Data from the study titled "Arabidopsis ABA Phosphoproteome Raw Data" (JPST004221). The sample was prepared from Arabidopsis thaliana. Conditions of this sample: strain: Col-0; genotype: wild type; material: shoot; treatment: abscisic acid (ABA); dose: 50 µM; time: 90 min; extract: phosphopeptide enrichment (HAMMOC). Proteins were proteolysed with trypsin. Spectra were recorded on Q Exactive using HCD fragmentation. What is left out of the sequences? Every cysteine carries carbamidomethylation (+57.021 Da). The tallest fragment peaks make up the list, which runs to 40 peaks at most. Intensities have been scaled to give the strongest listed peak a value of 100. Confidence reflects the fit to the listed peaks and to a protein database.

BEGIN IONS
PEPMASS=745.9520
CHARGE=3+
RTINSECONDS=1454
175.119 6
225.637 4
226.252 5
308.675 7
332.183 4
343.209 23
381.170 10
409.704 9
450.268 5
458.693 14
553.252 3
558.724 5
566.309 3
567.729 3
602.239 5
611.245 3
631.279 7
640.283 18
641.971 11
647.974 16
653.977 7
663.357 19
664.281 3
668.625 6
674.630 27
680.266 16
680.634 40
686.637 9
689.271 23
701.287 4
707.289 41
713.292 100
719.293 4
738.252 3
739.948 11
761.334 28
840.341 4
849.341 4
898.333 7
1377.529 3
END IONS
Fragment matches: 175.119 (y1), 343.209 (y3), 664.281 (y6), 761.334 (y7), 381.170 (y7(2+)), 450.268 (b3), 225.637 (b3(2+)), 458.693 (b7(2+)), 567.729 (b9(2+)), 611.245 (b10(2+)), 566.309 (y6-H3PO4), 663.357 (y7-H3PO4), 332.183 (y7-H3PO4(2+)), 308.675 (b5-H3PO4(2+)), 409.704 (b7-H3PO4(2+)), 558.724 (b9-H2O(2+)), 602.239 (b10-H2O(2+)), 1377.529 (b12-H3PO4), 689.271 (b12-H3PO4(2+)), 898.333 (b16-H3PO4(2+)), 713.292 (prec-H3PO4(3+)), 739.948 (prec-H2O(3+))
Top hit: HRRPS(+79.97)SDSMSSS(+79.97)PPGS(+79.97)PAR, 0.50; else HRRPS(+79.97)SDS(+79.97)MSSSPPGS(+79.97)PAR, 0.15; else HRRPS(+79.97)SDSMS(+79.97)SSPPGS(+79.97)PAR, 0.15; else something else, 0.20
The peaks do not settle the modification site.
Precursor neutral mass: 2234.834 Da